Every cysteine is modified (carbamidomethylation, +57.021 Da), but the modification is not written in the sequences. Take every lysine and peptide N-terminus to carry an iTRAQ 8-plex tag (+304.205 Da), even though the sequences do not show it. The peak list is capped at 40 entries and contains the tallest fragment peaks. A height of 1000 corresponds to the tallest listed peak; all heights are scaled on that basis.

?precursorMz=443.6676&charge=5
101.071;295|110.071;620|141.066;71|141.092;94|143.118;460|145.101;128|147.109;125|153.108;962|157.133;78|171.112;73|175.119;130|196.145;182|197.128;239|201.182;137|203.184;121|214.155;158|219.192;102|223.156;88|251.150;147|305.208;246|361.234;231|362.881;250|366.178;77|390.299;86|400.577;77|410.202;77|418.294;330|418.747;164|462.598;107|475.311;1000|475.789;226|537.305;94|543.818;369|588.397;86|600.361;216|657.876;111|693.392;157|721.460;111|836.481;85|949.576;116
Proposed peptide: LGIQLADLHLDNKR 0.99
PTMs: only the fixed ones
Calculated mass: 2213.3106 Da
Precursor error: -4.0 ppm
Bonds covered: 11 of 13
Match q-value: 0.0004
Annotated peaks:
imm Q: 101.07
imm H: 110.07
internal GI-CO: 143.12
internal GI: 171.11
y1: 175.12
internal LH-CO: 223.16
internal LH: 251.15
y3^2+: 361.23
y6^3+: 362.88
internal DLH: 366.18
a1: 390.30
y7^3+: 400.58
b1: 418.29
y4^2+: 418.75
y9^3+: 462.60
b2: 475.31
y6^2+: 543.82
b3: 588.40
y7^2+: 600.36
y8^2+: 657.88
y9^2+: 693.39
y3: 721.46
y4: 836.48
y5: 949.58

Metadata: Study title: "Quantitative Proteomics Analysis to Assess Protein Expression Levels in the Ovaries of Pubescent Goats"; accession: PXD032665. The material is from Capra hircus. The sample: strain: Anhui white goat; material: ovary; itraq mix: prepubertal and pubertal ovaries. The protease here was trypsin. Instrument used: Q Exactive HF.